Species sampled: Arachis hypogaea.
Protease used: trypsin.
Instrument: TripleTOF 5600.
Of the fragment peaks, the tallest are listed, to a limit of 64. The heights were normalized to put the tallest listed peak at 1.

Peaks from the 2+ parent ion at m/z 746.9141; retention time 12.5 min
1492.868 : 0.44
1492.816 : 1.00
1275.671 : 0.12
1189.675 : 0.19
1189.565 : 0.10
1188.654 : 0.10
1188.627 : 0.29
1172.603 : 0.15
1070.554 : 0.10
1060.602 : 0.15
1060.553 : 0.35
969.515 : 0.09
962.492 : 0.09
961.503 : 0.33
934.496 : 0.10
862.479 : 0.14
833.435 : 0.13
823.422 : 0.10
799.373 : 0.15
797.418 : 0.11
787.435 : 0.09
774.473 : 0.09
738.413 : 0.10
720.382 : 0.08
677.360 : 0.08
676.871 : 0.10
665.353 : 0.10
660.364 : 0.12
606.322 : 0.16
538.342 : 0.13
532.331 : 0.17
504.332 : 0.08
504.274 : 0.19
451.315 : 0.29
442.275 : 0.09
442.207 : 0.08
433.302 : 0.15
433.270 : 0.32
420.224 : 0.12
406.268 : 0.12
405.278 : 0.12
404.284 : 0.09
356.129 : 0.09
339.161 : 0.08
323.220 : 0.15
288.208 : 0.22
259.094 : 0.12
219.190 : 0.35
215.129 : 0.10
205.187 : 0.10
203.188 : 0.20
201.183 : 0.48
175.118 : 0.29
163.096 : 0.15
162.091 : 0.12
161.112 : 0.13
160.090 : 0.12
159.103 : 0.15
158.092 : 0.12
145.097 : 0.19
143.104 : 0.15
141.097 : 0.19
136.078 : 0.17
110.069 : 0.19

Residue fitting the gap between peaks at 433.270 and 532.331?
The residue mass of valine (V) is 99.068, which matches the gap of 99.061.

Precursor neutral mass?
In daltons, 1491.814, from (m/z − 1.00728) × 2.

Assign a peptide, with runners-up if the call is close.
(itraq8)-QVQLSESEIR
Estimated confidence: 0.99
Other possibilities: none

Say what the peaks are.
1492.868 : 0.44 ?
1492.816 : 1.00 parent+
1275.671 : 0.12 ?
1189.675 : 0.19 ?
1189.565 : 0.10 ?
1188.654 : 0.10 ?
1188.627 : 0.29 b8-NH3+
1172.603 : 0.15 ?
1070.554 : 0.10 ?
1060.602 : 0.15 ?
1060.553 : 0.35 y9+
969.515 : 0.09 ?
962.492 : 0.09 ?
961.503 : 0.33 y8+
934.496 : 0.10 ?
862.479 : 0.14 ?
833.435 : 0.13 y7+
823.422 : 0.10 ?
799.373 : 0.15 ?
797.418 : 0.11 ?
787.435 : 0.09 ?
774.473 : 0.09 ?
738.413 : 0.10 parent-NH3++
720.382 : 0.08 ?
677.360 : 0.08 ?
676.871 : 0.10 ?
665.353 : 0.10 ?
660.364 : 0.12 ?
606.322 : 0.16 ?
538.342 : 0.13 ?
532.331 : 0.17 b2+
504.332 : 0.08 ?
504.274 : 0.19 y4+
451.315 : 0.29 ?
442.275 : 0.09 ?
442.207 : 0.08 ?
433.302 : 0.15 ?
433.270 : 0.32 b1+
420.224 : 0.12 ?
406.268 : 0.12 ?
405.278 : 0.12 a1+
404.284 : 0.09 ?
356.129 : 0.09 ?
339.161 : 0.08 ?
323.220 : 0.15 ?
288.208 : 0.22 y2+
259.094 : 0.12 ?
219.190 : 0.35 ?
215.129 : 0.10 ?
205.187 : 0.10 ?
203.188 : 0.20 ?
201.183 : 0.48 ?
175.118 : 0.29 y1+
163.096 : 0.15 ?
162.091 : 0.12 ?
161.112 : 0.13 ?
160.090 : 0.12 ?
159.103 : 0.15 ?
158.092 : 0.12 y1-NH3+
145.097 : 0.19 ?
143.104 : 0.15 ?
141.097 : 0.19 ?
136.078 : 0.17 ?
110.069 : 0.19 ?